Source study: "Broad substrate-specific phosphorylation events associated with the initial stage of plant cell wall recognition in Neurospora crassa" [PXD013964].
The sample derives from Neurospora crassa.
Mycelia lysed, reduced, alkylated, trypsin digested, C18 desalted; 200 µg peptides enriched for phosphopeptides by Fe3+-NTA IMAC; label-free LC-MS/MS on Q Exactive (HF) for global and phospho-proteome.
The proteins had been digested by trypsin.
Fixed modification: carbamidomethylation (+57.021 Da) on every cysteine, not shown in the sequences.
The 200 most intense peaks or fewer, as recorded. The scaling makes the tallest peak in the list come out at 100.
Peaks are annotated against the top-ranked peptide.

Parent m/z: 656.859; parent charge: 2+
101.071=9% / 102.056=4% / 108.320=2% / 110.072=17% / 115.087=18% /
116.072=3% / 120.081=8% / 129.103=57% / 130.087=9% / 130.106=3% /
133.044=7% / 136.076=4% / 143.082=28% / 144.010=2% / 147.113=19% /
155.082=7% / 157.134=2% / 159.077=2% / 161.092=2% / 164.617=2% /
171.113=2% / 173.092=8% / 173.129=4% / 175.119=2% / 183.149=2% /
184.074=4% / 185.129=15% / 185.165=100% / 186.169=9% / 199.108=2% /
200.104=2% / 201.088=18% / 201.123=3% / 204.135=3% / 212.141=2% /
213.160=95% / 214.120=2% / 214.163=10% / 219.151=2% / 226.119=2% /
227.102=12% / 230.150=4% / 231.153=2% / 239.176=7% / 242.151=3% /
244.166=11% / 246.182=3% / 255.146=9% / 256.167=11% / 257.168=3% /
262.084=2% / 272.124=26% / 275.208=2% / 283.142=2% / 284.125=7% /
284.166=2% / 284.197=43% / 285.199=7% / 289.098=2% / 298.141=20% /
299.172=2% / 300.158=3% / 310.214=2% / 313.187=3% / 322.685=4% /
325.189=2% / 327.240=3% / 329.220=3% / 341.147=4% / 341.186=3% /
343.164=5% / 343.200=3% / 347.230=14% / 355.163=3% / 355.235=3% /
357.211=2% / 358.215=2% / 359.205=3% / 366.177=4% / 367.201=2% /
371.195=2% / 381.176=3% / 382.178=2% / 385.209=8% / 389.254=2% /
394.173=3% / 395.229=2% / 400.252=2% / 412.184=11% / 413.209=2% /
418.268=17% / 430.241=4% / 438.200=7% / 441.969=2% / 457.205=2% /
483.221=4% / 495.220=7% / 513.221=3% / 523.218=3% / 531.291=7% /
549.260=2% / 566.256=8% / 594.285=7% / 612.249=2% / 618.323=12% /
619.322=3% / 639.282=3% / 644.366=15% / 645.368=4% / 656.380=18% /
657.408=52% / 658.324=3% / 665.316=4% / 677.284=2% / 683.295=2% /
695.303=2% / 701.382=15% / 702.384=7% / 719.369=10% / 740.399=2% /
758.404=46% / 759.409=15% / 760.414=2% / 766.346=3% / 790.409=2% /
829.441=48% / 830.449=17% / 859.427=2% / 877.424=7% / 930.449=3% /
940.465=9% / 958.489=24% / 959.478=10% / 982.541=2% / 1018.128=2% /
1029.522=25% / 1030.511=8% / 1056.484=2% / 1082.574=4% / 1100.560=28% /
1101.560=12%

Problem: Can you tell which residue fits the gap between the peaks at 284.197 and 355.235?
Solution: They sit 71.038 apart, and that matches alanine (A) (residue mass 71.037).

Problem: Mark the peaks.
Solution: 102.056 (E immonium), 115.087 (int(AA-CO)), 129.103 (y(1)-H2O), 130.087 (y(1)-NH3), 130.106 (y(1)-H2O 13C), 143.082 (int(AA)), 147.113 (y(1)), 155.082 (int(GP)), 157.134 (int(LA-CO)), 173.092 (int(AT)), 173.129 (int(TV-CO)), 185.129 (int(LA)), 185.165 (a(2)), 186.169 (a(2) 13C), 199.108 (int(PE-CO)), 201.088 (int(AE)), 201.123 (int(TV)), 213.160 (b(2)), 214.163 (b(2) 13C), 227.102 (int(PE)), 246.182 (y(2)), 256.167 (int(LAA)), 257.168 (int(LAA) 13C), 272.124 (int(AAE)), 283.142 (int(AGGP)), 284.125 (int(GPE)), 284.197 (b(3)), 285.199 (b(3) 13C), 298.141 (int(PEA)), 327.240 (a(4)), 329.220 (y(3)-H2O), 341.147 (int(GGPE)), 343.164 (int(AAEA)), 347.230 (y(3)), 355.163 (int(GPEA)), 355.235 (b(4)), 371.195 (y(8)-NH3²⁺), 385.209 (int(LAAE)), 400.252 (y(4)-H2O), 418.268 (y(4)), 644.366 (y(6)), 645.368 (y(6) 13C), 701.382 (y(7)), 702.384 (y(7) 13C), 740.399 (y(8)-H2O), 758.404 (y(8)), 759.409 (y(8) 13C), 760.414 (y(8) 13C2), 829.441 (y(9)), 830.449 (y(9) 13C), 940.465 (y(10)-H2O), 958.489 (y(10)), 1029.522 (y(11)), 1100.560 (y(12)), 1101.560 (y(12) 13C)

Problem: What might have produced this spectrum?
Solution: VLAAEAGGPEATVK
Confidence: confident

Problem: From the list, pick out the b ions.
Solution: b2, b3 and b4.